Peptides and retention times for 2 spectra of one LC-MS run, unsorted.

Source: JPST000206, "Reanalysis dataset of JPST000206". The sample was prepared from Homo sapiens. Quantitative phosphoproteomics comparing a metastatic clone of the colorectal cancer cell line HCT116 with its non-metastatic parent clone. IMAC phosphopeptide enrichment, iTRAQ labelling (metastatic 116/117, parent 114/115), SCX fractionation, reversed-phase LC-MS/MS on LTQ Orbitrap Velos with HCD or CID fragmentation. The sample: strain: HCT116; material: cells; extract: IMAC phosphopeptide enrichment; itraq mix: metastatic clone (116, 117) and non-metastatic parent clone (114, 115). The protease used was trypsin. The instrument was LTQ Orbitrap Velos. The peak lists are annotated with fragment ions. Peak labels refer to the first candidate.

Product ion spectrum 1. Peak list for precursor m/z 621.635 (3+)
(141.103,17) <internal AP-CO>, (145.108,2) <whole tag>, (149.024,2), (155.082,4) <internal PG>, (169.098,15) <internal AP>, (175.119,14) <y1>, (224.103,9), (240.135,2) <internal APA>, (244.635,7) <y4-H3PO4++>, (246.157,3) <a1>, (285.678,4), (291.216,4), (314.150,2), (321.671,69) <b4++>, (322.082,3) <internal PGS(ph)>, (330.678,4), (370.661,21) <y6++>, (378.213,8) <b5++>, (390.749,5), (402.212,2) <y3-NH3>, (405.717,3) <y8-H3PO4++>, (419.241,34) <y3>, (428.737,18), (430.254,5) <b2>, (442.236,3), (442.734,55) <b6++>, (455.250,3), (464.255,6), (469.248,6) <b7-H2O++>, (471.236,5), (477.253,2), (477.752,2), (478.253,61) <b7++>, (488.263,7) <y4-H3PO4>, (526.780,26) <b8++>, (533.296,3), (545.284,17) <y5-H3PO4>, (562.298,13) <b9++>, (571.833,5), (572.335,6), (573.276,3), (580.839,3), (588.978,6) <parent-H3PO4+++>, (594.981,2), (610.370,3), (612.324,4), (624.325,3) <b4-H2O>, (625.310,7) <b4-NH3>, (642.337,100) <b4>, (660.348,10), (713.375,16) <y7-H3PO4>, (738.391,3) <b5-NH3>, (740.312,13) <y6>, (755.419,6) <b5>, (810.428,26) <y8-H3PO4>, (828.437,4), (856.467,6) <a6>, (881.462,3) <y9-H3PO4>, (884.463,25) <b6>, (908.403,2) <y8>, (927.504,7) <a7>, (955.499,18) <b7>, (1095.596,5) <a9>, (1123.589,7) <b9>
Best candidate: (itraq4)-ERPDLEAPAPGS(ph)PFR
Chance of being right: 99%
Other contenders: -
Recorded at 66.4 min

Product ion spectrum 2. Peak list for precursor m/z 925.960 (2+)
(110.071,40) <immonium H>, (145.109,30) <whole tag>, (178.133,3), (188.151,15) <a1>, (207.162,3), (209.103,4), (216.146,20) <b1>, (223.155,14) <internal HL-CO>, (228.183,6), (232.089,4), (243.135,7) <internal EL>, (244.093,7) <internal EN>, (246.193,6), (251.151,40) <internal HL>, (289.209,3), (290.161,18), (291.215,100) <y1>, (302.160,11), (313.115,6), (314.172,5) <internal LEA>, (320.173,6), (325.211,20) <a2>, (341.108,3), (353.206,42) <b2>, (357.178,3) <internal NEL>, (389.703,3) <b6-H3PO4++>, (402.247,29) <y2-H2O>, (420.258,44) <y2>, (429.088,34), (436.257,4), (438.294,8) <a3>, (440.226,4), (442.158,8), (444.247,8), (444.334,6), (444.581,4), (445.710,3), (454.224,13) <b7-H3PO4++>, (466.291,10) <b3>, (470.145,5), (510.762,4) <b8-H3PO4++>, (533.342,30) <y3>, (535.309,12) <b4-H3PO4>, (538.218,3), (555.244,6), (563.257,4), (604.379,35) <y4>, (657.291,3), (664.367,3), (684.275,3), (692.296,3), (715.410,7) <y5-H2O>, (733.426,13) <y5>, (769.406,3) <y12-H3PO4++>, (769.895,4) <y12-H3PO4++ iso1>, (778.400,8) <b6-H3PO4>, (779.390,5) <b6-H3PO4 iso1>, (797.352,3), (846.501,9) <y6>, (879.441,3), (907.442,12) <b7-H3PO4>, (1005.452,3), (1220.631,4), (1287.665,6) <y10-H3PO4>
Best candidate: (itraq4)-AHLS(ph)ENELEALEK(itraq4)
Chance of being right: 99%
Other contenders: -
Recorded at 80.3 min